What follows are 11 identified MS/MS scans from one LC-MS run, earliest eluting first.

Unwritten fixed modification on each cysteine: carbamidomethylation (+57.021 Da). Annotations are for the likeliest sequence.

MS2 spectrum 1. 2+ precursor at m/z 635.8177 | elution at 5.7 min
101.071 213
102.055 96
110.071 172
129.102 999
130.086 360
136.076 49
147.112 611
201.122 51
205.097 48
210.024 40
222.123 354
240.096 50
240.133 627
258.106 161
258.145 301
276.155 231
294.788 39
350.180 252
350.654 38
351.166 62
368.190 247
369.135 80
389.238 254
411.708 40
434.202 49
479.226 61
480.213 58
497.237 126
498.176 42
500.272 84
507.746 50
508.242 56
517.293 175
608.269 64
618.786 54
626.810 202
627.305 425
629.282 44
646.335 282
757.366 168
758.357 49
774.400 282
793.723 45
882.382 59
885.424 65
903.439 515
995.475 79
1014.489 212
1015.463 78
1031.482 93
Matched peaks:
147.112  y1
276.155  y2
389.238  y3
517.293  y4
646.335  y5
774.400  y6
903.439  y7
1031.482  y8
240.133  b2
368.190  b3
497.237  b4
882.382  b7
995.475  b8
129.102  y1-18
130.086  y1-17
258.145  y2-18
500.272  y4-17
757.366  y6-17
885.424  y7-18
507.746  y8-17^2
222.123  b2-18
350.180  b3-18
351.166  b3-17
479.226  b4-18
480.213  b4-17
608.269  b5-17
626.810  p-18^2
627.305  p-17^2
240.096  int. QE-18
258.106  int. QE
101.071  imm. Q
102.055  imm. E
Best hit: [-17.0265]-QKQEQEQLEK
Chance of being right: 0.99
Mass error: +0.6 ppm
Organism: Dictyostelium discoideum
Measured neutral mass: 1269.621 Da
Residues whose order the peaks leave open: Q1-K2

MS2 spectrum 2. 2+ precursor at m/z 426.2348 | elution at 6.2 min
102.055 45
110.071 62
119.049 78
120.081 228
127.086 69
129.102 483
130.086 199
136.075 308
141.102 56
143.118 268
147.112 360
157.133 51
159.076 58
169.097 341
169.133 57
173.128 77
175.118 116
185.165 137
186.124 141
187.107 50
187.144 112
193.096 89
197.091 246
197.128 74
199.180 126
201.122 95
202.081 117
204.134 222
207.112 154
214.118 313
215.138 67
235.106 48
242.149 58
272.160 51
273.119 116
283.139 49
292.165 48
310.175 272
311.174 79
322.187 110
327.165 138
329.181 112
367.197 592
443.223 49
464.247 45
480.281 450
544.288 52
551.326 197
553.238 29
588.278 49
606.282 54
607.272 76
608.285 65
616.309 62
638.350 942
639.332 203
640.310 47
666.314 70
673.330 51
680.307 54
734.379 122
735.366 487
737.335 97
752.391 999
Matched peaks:
147.112  y1
310.175  y2
367.197  y3
480.281  y4
638.350  y6
752.391  y7
214.118  b2
129.102  y1-18
130.086  y1-17
292.165  y2-18
734.379  y7-18
735.366  y7-17
197.091  b2-17
283.139  b3-18
186.124  a2
159.076  int. SA
202.081  int. NS
242.149  int. ALG
272.160  int. SAL
273.119  int. NSA
329.181  int. SALG
136.075  imm. Y
Best hit: VNSALGYK
Chance of being right: 0.99
Mass error: +0.2 ppm
Organism: Dictyostelium discoideum
Measured neutral mass: 850.455 Da
Residues whose order the peaks leave open: S3-A4

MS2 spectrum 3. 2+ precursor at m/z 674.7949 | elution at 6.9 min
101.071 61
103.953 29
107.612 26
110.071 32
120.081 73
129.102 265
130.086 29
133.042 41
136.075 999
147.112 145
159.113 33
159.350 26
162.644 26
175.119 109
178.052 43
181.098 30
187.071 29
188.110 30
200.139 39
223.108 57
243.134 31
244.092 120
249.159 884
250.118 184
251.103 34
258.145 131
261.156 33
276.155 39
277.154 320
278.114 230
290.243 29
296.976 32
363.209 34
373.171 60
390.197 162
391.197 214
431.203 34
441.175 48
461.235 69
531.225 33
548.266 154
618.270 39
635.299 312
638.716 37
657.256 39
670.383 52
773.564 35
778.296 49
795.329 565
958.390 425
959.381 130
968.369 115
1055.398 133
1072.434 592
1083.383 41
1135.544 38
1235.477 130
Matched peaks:
147.112  y1
276.155  y2
390.197  y3
461.235  y4
548.266  y5
635.299  y6
795.329  y7
958.390  y8
1072.434  y9
277.154  b2
391.197  b3
959.381  b8
129.102  y1-18
130.086  y1-17
258.145  y2-18
373.171  y3-17
618.270  y6-17
778.296  y7-17
1055.398  y9-17
249.159  a2
244.092  int. NE
250.118  int. YN-28
278.114  int. YN
441.175  int. YNY
133.042  imm. C(cam)
136.075  imm. Y
Best hit: IYNYCSSANEK
Chance of being right: 0.99
Mass error: -0.9 ppm
Organism: Dictyostelium discoideum
Measured neutral mass: 1347.575 Da
Residues whose order the peaks leave open: I1-Y2

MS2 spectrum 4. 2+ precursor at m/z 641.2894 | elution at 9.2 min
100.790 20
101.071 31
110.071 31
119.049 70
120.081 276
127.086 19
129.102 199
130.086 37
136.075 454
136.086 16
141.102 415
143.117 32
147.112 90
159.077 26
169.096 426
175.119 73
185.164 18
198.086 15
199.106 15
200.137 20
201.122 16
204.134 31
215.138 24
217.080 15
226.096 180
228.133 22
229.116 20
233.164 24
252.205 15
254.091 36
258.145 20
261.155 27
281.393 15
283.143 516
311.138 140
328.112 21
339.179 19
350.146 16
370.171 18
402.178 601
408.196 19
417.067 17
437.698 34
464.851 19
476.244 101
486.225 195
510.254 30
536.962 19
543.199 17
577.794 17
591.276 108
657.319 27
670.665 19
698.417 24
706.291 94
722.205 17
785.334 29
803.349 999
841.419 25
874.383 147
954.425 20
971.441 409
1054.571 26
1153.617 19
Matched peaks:
147.112  y1
204.134  y2
261.155  y3
476.244  y5
591.276  y6
706.291  y7
803.349  y8
402.178  y8^2
874.383  y9
437.698  y9^2
971.441  y10
486.225  y10^2
311.138  b2
408.196  b3
129.102  y1-18
130.086  y1-17
785.334  y8-18
954.425  y10-17
283.143  a2
141.102  int. PA-28
169.096  int. PA
328.112  int. PDD
543.199  int. PDDSQ
101.071  imm. Q
120.081  imm. F
136.075  imm. Y
Best hit: YFPAPDDSQGGK
Chance of being right: 0.99
Mass error: -2.4 ppm
Organism: Dictyostelium discoideum
Measured neutral mass: 1280.564 Da
Residues whose order the peaks leave open: Y1-F2, S8-Q9

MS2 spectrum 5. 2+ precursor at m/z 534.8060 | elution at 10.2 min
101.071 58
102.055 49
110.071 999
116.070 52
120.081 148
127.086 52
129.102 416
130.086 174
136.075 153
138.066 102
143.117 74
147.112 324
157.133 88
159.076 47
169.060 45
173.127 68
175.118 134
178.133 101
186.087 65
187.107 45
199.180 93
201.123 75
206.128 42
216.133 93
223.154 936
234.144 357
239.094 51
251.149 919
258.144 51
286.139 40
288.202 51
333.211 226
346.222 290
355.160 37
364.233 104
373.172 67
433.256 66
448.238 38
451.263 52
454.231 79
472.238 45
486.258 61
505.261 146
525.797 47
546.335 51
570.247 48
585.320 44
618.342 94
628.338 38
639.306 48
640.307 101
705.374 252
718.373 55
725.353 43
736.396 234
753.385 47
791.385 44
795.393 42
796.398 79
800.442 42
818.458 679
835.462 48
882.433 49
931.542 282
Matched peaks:
147.112  y1
234.144  y2
333.211  y3
448.238  y4
505.261  y5
618.342  y6
705.374  y7
818.458  y8
931.542  y9
251.149  b2
364.233  b3
451.263  b4
736.396  b7
835.462  b8
129.102  y1-18
130.086  y1-17
216.133  y2-18
800.442  y8-18
346.222  b3-18
433.256  b4-18
546.335  b5-18
223.154  a2
525.797  p-18^2
173.127  int. LS-28
187.107  int. VS
201.123  int. LS
258.144  int. SIG
286.139  int. IGD
373.172  int. SIGD
110.071  imm. H
Best hit: HLLSIGDVSK
Chance of being right: 0.99
Mass error: -0.1 ppm
Organism: Dictyostelium discoideum
Measured neutral mass: 1067.597 Da
Residues whose order the peaks leave open: none

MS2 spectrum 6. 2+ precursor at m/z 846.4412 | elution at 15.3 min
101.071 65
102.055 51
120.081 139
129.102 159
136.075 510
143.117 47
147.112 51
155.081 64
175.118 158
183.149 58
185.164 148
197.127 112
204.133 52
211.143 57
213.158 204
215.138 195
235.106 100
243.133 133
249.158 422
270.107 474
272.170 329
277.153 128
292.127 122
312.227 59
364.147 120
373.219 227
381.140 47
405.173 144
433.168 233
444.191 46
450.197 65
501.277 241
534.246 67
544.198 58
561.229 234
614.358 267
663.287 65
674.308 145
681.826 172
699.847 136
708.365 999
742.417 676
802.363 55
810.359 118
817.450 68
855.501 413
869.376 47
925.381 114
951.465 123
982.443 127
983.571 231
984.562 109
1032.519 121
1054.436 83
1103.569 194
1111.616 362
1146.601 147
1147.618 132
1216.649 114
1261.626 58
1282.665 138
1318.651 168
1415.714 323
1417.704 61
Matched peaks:
175.118  y1
272.170  y2
373.219  y3
501.277  y4
614.358  y5
742.417  y6
855.501  y7
1415.714  y12
708.365  y12^2
277.153  b2
699.847  y12-17^2
249.158  a2
155.081  int. PG
270.107  int. PGD
292.127  int. YQ
433.168  int. YPGD
561.229  int. PGDYQ
674.308  int. PGDYQI
101.071  imm. Q
136.075  imm. Y
Best hit: IYPGDYQIQIQTPR
Chance of being right: 0.99
Mass error: -0.0 ppm
Organism: Dictyostelium discoideum
Measured neutral mass: 1690.868 Da
Residues whose order the peaks leave open: I1-Y2, P3-Q7

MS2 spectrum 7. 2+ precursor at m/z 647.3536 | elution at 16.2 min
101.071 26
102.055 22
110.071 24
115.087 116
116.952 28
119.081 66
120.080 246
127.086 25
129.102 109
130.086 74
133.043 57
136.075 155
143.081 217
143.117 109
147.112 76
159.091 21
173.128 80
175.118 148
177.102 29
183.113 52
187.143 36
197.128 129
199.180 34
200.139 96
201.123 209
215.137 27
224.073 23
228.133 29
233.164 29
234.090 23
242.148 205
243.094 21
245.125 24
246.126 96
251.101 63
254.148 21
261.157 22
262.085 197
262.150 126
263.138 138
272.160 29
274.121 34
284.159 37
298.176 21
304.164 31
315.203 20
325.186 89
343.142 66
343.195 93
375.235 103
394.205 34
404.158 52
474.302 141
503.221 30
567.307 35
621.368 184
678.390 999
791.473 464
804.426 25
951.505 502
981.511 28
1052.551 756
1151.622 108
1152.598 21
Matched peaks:
175.118  y1
262.150  y2
375.235  y3
474.302  y4
621.368  y5
678.390  y6
791.473  y7
951.505  y8
1052.551  y9
1151.622  y10
143.081  b2
242.148  b3
343.195  b4
503.221  b5
245.125  y2-17
567.307  y10-18^2
325.186  b4-18
115.087  a2
315.203  a4
173.128  int. VT-28
183.113  int. VT-18
201.123  int. VT
234.090  int. TC-28
246.126  int. CI-28
254.148  int. AVT-18
262.085  int. TC
272.160  int. AVT
274.121  int. CI
304.164  int. GFV
120.080  imm. F
133.043  imm. C(cam)
Best hit: AAVTCIGFVLSR
Chance of being right: 0.99
Mass error: +1.2 ppm
Organism: Dictyostelium discoideum
Measured neutral mass: 1292.693 Da
Residues whose order the peaks leave open: none

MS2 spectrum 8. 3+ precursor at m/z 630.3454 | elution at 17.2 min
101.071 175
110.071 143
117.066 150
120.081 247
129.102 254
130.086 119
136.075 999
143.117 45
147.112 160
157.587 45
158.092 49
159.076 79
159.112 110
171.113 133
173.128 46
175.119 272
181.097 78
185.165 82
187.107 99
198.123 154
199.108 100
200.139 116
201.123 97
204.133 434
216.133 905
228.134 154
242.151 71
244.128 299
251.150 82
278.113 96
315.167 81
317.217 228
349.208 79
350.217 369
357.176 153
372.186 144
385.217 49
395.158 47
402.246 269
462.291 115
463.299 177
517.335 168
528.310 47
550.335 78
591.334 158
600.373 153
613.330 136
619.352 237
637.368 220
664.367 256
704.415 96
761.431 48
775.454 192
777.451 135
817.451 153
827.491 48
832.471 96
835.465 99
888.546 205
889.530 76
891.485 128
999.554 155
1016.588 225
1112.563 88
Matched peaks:
147.112  y1
204.133  y2
317.217  y3
159.112  y3^2
517.335  y5
664.367  y6
777.451  y7
891.485  y8
350.217  b3
463.299  b4
550.335  b5
637.368  b6
835.465  b8
1112.563  b10
613.330  b11^2
129.102  y1-18
130.086  y1-17
187.107  y2-17
600.373  y6-64
827.491  y8-64
619.352  b6-18
817.451  b8-18
185.165  a2
143.117  int. LG-28
171.113  int. LG
173.128  int. IS-28
181.097  int. PT-18
199.108  int. PT
200.139  int. NI-28
201.123  int. IS
228.134  int. NI
251.150  int. LH
278.113  int. YN
110.071  imm. H
136.075  imm. Y
Best hit: VLHISSPTYNIM[+15.9949]SILGK
Chance of being right: 0.99
Mass error: +0.8 ppm
Organism: Dictyostelium discoideum
Measured neutral mass: 1888.014 Da
Residues whose order the peaks leave open: V1-H3, P7-T8, S13-I14

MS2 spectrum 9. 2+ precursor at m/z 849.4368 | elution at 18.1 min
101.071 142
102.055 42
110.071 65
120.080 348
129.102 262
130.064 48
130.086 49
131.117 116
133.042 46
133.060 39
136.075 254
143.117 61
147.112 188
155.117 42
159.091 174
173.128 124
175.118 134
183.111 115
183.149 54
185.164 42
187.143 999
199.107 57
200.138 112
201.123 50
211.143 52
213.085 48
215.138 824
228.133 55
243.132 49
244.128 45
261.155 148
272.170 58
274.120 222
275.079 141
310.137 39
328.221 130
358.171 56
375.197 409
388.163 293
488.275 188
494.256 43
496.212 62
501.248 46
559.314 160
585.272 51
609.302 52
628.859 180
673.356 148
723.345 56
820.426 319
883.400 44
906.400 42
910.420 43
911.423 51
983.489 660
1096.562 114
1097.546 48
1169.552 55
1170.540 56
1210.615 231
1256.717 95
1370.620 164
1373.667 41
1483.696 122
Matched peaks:
147.112  y1
261.155  y2
375.197  y3
488.275  y4
559.314  y5
673.356  y6
820.426  y7
983.489  y8
1096.562  y9
1210.615  y10
215.138  b2
328.221  b3
129.102  y1-18
130.086  y1-17
244.128  y2-17
358.171  y3-17
585.272  b5-17
187.143  a2
200.138  int. NI-28
228.133  int. NI
274.120  int. LC
275.079  int. CN
388.163  int. LCN
501.248  int. ILCN
120.080  imm. F
133.042  imm. C(cam)
136.075  imm. Y
Best hit: TILCNIYFNAINNK
Chance of being right: 0.99
Mass error: -1.0 ppm
Organism: Dictyostelium discoideum
Measured neutral mass: 1696.859 Da
Residues whose order the peaks leave open: T1-I2

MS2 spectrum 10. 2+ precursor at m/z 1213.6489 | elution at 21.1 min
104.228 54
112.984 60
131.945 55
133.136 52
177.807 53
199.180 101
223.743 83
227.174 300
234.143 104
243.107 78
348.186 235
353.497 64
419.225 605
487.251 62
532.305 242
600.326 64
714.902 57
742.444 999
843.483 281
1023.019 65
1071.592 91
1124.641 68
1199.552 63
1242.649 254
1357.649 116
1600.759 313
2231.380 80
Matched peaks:
234.143  y2
348.186  y3
419.225  y4
532.305  y5
742.444  y7
843.483  y8
1071.592  y10
1242.649  y12
1600.759  y15
227.174  b2
199.180  a2
Best hit: LIITGTNLGWDGNDITPIIANSK
Chance of being right: 0.90
Mass error: -0.8 ppm
Organism: Dictyostelium discoideum
Measured neutral mass: 2425.283 Da
Residues whose order the peaks leave open: I3-L8, G9-D11, G12-N13, D14-I15, P17-I18, S22-K23

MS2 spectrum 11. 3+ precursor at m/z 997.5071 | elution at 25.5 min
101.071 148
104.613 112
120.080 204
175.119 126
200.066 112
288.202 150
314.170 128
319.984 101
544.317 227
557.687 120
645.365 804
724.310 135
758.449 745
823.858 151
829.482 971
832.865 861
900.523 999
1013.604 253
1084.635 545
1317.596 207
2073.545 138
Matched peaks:
175.119  y1
288.202  y2
544.317  y4
645.365  y5
758.449  y6
829.482  y7
900.523  y8
1013.604  y9
1084.635  y10
1317.596  b11
832.865  b14^2
724.310  b12-17^2
823.858  b14-18^2
314.170  int. AEL
101.071  imm. Q
120.080  imm. F
Best hit: FDAFLHDQSQQFAELEALAALTQQLR
Chance of being right: 0.90
Mass error: +2.0 ppm
Organism: Dictyostelium discoideum
Measured neutral mass: 2989.499 Da
Residues whose order the peaks leave open: F1-Q11, F12-E14, L15-E16

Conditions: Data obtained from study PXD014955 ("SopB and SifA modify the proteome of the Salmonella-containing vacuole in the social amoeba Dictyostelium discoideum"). Species listed for the study: Dictyostelium discoideum and Salmonella enterica subsp. enterica serovar Typhimurium str. 14028S. Sample details: fraction: gel slice 3. Digestion protease: trypsin. Which instrument and fragmentation? Q Exactive and HCD.